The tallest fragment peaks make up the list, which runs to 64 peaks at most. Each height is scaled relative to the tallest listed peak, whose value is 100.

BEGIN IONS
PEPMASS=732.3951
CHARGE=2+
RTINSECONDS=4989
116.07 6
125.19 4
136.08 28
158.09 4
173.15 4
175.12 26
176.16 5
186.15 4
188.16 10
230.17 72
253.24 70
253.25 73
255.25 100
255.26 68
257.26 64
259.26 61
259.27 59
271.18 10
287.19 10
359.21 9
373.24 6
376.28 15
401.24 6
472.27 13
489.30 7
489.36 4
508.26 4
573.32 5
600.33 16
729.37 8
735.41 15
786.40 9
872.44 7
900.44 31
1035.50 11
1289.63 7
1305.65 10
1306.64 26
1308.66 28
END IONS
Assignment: [+229.1629]-GNAQEGNYILR [secure]
Modifications: a TMT 6/10/11-plex tag on the N-terminus | Molecular formula: C60[13C]4H103N18[15N]O20 | Share of listed intensity explained: 28% | Bond coverage: 8 of 10 | Taxon: Mytilus galloprovincialis | Stretches of unproven order: Y8-L10
Assigned peaks:
mz,ion
230.17,intact tag
900.44,b7
136.08,imm(Y)
175.12,y1
600.33,b4
735.41,y6
472.27,b3
287.19,b1
271.18,y2-NH3
786.40,b6
729.37,b5
401.24,b2
373.24,a2
158.09,y1-NH3

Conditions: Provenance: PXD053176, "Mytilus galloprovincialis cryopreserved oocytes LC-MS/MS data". Derived from Mytilus galloprovincialis. Recorded for this sample: material: oocytes; multiplexed conditions: seawater control, DMSO 1.5 M, ethylene glycol 1.5 M, each cryoprotectant with flash freezing or monitored slow freezing; fraction: 2. Digestion was done with trypsin. The instrument used was LTQ Orbitrap Elite.